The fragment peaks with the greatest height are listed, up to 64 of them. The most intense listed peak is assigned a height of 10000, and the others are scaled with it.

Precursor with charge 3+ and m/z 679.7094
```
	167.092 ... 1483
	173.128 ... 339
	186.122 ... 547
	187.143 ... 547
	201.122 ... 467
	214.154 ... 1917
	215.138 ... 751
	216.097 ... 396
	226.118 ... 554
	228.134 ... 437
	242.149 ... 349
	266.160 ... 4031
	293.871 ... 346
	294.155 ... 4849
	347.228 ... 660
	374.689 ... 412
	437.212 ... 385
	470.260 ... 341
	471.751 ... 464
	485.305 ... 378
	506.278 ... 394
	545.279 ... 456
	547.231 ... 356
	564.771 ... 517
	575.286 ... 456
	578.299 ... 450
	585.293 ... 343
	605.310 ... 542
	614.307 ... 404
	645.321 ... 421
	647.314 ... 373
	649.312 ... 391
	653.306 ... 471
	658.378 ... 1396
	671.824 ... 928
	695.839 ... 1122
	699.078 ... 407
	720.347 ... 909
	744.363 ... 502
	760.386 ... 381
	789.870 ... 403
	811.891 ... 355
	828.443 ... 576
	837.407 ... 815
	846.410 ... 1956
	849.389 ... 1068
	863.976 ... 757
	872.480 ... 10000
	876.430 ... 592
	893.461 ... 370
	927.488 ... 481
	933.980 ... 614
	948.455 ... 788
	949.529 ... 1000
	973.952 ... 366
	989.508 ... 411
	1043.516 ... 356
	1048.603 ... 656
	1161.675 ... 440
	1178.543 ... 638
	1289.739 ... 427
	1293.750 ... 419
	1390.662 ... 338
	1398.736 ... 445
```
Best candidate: [+57.0215]-HVPGGGSVQIVYKPVDLSK, probability 25%; else H[+57.0215]VPGGGSVQIVYKPVDLSK, probability 15%
Localization is not certain.
Precursor neutral mass: 2036.106 Da
Labelled peaks (first sequence): 347.228 -> y3; 658.378 -> y6; 949.529 -> y8; 1048.603 -> y9; 1161.675 -> y10; 1289.739 -> y11; 872.480 -> y17(2+); 294.155 -> b2; 374.689 -> b8(2+); 876.430 -> b9; 989.508 -> b10; 863.976 -> y17-NH3(2+); 167.092 -> a1; 266.160 -> a2; 173.128 -> internal-LS-CO; 201.122 -> internal-LS; 214.154 -> internal-QI-CO; 228.134 -> internal-VQ; 242.149 -> internal-QI

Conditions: The sample is from Homo sapiens. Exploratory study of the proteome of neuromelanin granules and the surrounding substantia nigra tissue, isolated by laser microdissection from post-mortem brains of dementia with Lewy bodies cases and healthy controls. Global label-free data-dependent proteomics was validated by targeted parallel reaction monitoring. The digesting enzyme was trypsin. How were the spectra acquired? On Orbitrap Fusion Lumos, using HCD.